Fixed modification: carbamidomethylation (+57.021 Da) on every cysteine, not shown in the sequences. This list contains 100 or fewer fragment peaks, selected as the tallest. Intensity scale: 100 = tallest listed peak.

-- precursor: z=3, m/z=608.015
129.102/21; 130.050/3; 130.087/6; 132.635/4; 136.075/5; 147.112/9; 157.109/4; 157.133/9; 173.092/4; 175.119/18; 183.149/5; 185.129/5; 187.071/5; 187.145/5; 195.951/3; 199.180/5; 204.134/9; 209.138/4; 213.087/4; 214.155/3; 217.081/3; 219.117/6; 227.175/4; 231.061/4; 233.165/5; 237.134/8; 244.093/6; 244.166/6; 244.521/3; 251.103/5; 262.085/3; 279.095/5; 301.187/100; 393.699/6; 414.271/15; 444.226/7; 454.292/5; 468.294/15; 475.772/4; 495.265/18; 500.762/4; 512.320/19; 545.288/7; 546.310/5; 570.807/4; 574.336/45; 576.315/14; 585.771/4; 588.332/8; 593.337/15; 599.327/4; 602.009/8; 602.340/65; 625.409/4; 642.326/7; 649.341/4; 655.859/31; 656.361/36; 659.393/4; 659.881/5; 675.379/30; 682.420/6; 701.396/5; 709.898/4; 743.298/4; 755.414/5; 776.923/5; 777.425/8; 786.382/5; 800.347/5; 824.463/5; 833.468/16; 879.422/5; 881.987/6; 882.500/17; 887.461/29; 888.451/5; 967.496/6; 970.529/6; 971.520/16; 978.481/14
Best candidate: RLLELGPRPDVATQTR
Est. probability: 99%
PTMs: none | Calculated monoisotopic mass: 1821.0221 Da | Measured neutral mass: 1821.023 Da | Order taken from the database: L3-E4, P7-R8, P9-D10, Q14-T15
Assigned peaks: {"175.119": "y1", "576.315": "y5", "675.379": "y6", "887.461": "y8", "444.226": "y8(2+)", "570.807": "y10(2+)", "599.327": "y11(2+)", "655.859": "y12(2+)", "776.923": "y14(2+)", "833.468": "y15(2+)", "512.320": "b4", "625.409": "b5", "682.420": "b6", "468.294": "b8(2+)", "574.336": "b10(2+)", "659.393": "b12(2+)", "709.898": "b13(2+)", "824.463": "b15(2+)", "157.109": "y1-H2O", "701.396": "b13-NH3(2+)", "602.009": "parent-H2O(3+)", "602.340": "parent-NH3(3+)", "656.361": "y12(2+) M+1", "777.425": "y14(2+) M+1"}

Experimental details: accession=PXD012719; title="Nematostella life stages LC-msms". Biological source: Nematostella vectensis. The proteins underwent trypsin digestion. Fragment spectra were generated by HCD and measured on Q Exactive.